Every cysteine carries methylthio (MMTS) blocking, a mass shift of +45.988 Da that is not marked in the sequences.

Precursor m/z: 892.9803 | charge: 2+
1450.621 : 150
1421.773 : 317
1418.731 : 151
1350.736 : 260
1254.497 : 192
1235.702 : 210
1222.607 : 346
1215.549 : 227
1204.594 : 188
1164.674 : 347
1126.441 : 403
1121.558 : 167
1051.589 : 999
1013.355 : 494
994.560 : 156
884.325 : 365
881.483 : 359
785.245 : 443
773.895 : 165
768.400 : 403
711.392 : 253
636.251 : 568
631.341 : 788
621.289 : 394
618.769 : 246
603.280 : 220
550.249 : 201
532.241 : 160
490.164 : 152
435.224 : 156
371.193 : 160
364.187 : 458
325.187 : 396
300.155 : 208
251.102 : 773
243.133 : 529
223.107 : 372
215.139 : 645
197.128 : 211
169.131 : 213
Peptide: SYIADAIGILHPNATTK (confidence 99%)
Modifications: none; Molecular formula: C80H129N21O25; Monoisotopic mass: 1783.9468 Da; Error: -0.4 ppm; Intensity explained: 55%; Cleavages seen: 10 of 16; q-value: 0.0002; Source protein: Rab proteins geranylgeranyltransferase component A (HPBE_LOCUS4509, A0A3P7XTD1); Location: 249-265
Assignments: a2 = 223.11 | b2 = 251.10 | int IAD = 300.16 | b3 = 364.19 | int IADA = 371.19 | b4 = 435.22 | b5-H2O = 532.24 | b5 = 550.25 | b6-H2O = 603.28 | b6 = 621.29 | y6 = 631.34 | y14²⁺ = 711.39 | y7 = 768.40 | y8 = 881.48 | y9 = 994.56 | y10 = 1051.59 | y11 = 1164.67 | y12 = 1235.70 | y13 = 1350.74 | b14-H2O = 1418.73 | y14 = 1421.77

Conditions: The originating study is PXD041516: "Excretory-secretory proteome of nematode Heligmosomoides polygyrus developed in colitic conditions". Derived from Heligmosomoides polygyrus bakeri. Sample details: material: excretory-secretory products; time: L4 stage (6 days post infection). Enzyme: trypsin. Recorded on LTQ Orbitrap Elite.